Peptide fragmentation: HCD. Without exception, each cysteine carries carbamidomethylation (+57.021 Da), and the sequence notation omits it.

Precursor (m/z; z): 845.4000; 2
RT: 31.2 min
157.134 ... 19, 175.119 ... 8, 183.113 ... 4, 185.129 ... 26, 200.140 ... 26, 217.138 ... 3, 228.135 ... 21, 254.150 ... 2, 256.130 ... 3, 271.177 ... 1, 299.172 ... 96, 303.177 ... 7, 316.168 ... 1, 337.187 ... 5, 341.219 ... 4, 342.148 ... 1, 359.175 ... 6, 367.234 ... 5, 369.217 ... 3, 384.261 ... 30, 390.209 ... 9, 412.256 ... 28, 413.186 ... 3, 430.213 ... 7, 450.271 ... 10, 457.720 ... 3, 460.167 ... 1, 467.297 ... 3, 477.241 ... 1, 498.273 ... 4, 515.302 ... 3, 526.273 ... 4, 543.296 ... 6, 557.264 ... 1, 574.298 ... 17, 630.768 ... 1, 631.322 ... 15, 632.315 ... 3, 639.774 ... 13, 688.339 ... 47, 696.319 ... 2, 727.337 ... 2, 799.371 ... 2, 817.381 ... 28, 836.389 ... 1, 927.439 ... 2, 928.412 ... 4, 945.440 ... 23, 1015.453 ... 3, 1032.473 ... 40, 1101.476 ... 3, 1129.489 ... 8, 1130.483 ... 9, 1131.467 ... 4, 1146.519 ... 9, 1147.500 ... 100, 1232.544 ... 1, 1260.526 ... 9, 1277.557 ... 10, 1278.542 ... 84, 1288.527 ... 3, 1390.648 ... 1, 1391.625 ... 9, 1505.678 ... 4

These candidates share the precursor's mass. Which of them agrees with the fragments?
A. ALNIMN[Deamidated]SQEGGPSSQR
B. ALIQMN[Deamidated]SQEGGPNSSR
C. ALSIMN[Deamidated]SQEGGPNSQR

A, i.e. ALNIMN[Deamidated]SQEGGPSSQR.

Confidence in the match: 99%
Explained peaks:
- y1 +R, 175.119
- y2 +Q, 303.177
- y3 +S, 390.209
- y4 +S, 477.241
- y5 +P, 574.298
- y6 +G, 631.322
- y7 +G, 688.339
- y8 +E, 817.381
- y9 +Q, 945.440
- y10 +S, 1032.473
- y11 +N[Deamidated], 1147.500
- y12 +M, 1278.542
- y12²⁺, 639.774
- y13 +I, 1391.625
- y13²⁺, 696.319
- y14 +N, 1505.678
- b2 +AL, 185.129
- b3 +N, 299.172
- b4 +I, 412.256
- b5 +M, 543.296
- y5-NH3, 557.264
- y8-H2O, 799.371
- y9-H2O, 927.439
- y9-NH3, 928.412
- y10-NH3, 1015.453
- y11-H2O, 1129.489
- y11-NH3, 1130.483
- y12-H2O, 1260.526
- y12-H2O²⁺, 630.768
- b5-NH3, 526.273
- a2, 157.134
- a3, 271.177
- a4, 384.261
- a5, 515.302
- prec-H2O²⁺, 836.389
- int LN-CO, 200.140
- int LN, 228.135
- int LNI, 341.219
- int NIM, 359.175
- int N[Deamidated]SQE, 460.167